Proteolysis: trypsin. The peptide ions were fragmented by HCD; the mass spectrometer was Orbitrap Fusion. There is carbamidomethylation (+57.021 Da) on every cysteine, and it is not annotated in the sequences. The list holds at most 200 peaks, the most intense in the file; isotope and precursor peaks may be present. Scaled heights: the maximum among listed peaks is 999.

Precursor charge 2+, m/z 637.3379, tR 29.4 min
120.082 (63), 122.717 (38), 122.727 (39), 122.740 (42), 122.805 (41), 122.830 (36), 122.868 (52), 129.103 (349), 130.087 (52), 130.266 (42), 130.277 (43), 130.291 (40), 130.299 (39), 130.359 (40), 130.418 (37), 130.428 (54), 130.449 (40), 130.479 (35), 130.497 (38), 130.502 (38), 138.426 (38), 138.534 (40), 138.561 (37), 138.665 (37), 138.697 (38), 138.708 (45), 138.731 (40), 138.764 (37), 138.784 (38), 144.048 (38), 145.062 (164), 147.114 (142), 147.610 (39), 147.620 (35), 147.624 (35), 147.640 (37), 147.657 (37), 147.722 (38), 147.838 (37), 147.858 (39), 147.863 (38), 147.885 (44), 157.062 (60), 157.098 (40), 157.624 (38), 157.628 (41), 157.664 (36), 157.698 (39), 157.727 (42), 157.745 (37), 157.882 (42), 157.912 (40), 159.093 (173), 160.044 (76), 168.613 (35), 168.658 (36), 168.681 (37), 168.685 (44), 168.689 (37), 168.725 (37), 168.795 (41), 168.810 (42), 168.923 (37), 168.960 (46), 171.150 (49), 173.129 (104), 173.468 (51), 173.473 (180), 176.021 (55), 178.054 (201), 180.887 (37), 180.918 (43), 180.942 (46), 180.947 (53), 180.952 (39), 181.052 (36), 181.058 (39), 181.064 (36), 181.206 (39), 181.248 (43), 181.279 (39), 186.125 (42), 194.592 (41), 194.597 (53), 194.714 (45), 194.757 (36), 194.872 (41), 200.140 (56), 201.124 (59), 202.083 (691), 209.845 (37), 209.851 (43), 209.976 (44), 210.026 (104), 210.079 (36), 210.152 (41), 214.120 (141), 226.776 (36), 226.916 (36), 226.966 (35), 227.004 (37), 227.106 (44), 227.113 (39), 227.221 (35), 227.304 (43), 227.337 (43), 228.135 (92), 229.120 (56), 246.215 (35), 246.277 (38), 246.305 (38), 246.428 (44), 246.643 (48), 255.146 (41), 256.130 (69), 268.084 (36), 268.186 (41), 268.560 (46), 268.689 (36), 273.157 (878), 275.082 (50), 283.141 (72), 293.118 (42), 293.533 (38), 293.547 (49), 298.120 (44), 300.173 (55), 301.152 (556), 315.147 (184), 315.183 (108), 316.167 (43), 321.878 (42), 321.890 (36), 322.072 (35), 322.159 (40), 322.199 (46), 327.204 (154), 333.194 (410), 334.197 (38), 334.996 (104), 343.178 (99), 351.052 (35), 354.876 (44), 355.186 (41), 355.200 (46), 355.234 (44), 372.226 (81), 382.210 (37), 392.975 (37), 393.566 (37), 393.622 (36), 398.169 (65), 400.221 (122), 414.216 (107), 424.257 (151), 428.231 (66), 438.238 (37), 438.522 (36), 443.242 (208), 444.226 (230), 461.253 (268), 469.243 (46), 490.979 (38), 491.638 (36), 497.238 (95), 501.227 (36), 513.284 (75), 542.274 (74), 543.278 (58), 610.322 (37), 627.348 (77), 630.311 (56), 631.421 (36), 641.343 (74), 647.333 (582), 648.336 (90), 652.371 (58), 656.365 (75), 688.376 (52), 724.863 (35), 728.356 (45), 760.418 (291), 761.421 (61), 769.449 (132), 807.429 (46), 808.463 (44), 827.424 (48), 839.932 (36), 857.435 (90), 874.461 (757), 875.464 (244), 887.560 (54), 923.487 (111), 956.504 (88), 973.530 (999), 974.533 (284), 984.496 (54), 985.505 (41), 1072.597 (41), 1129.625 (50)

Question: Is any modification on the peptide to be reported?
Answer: No modifications to list.

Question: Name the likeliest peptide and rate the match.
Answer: SGGVVNLWQWK
Reliability: secure

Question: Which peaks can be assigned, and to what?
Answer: y1-H2O 129.103, y1-NH3 130.087, b2 145.062, y1 147.114, internal GV 157.098, immonium W 159.093, internal VN-CO 186.125, internal NL-CO 200.140, b3 202.083, internal VN 214.120, internal NL 228.135, a4 273.157, b4-H2O 283.141, internal LW 300.173, b4 301.152, internal WQ 315.147, y2-H2O 315.183, y2-NH3 316.167, internal VNL 327.204, y2 333.194, y2+i 334.197, a5 372.226, b5-H2O 382.210, b5 400.221, internal NLW 414.216, internal LWQ 428.231, y3-H2O 443.242, y3-NH3 444.226, y3 461.253, b6-NH3 497.238, internal WQW 501.227, internal VNLW 513.284, internal NLWQ 542.274, b7-NH3 610.322, b7 627.348, y4-NH3 630.311, y4 647.333, y4+i 648.336, y5 760.418, y5+i 761.421, y6-NH3 857.435, y6 874.461, y6+i 875.464, y7-NH3 956.504, y7 973.530, y7+i 974.533, y8 1072.597, y9 1129.625

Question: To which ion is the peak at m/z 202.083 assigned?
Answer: m/z 202.083 represents b3, namely the first 3 residues (SGG), charge 1+.

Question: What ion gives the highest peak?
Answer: m/z 973.530 is identified as y7, representing the last 7 residues (VNLWQWK), charge 1+.

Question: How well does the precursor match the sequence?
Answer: The m/z calculates to 637.3380, so the error is -0.2 ppm.